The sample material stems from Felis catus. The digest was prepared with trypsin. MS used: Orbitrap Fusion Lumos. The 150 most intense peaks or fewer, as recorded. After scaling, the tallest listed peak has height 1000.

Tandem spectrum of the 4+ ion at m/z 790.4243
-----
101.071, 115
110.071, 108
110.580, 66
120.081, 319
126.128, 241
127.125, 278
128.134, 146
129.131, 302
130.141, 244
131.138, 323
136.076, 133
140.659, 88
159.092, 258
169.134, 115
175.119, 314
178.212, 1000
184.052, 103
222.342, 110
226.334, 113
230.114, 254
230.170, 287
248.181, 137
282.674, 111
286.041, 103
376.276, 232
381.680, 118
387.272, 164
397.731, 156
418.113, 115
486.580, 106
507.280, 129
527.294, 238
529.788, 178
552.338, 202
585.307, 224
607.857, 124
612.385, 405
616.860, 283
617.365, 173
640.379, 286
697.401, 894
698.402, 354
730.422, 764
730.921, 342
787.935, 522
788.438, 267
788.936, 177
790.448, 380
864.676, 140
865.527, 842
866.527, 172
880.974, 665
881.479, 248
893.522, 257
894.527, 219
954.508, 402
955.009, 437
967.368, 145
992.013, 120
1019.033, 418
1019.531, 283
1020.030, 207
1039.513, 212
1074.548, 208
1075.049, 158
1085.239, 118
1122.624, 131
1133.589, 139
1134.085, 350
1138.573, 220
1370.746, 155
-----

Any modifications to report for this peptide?
Yes, the peptide bears a TMT 6/10/11-plex tag on K18.

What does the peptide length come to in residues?
24 residues.

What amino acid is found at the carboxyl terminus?
Arginine [R].

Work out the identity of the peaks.
* 101.071 = immonium Q
* 120.081 = immonium F
* 126.128 = reporter
* 127.125 = reporter
* 128.134 = reporter
* 129.131 = reporter
* 130.141 = reporter
* 131.138 = reporter
* 159.092 = immonium W
* 175.119 = y1
* 230.114 = int TQ
* 230.170 = whole tag
* 387.272 = y3
* 397.731 = b7^2
* 527.294 = b4
* 552.338 = y7^2
* 607.857 = y8-18^2
* 612.385 = a5
* 616.860 = y8^2
* 617.365 = y8^2 13C
* 640.379 = b5
* 697.401 = b6
* 698.402 = b6 13C
* 730.422 = y10^2
* 730.921 = y10^2 13C
* 787.935 = y11^2
* 788.438 = y11^2 13C
* 788.936 = y11^2 13C2
* 865.527 = a8
* 866.527 = a8 13C
* 880.974 = y12^2
* 881.479 = y12^2 13C
* 893.522 = b8
* 894.527 = b8 13C
* 954.508 = y13^2
* 955.009 = y13^2 13C
* 1019.033 = y14^2
* 1019.531 = y14^2 13C
* 1020.030 = y14^2 13C2
* 1074.548 = y15-17^2
* 1075.049 = y15-17^2 13C
* 1122.624 = b10
* 1133.589 = y16^2
* 1134.085 = y16^2 13C

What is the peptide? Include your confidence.
LREQIGPVTQEFWDNLEK[+229.1629]ETEVLR
Probability correct: 0.99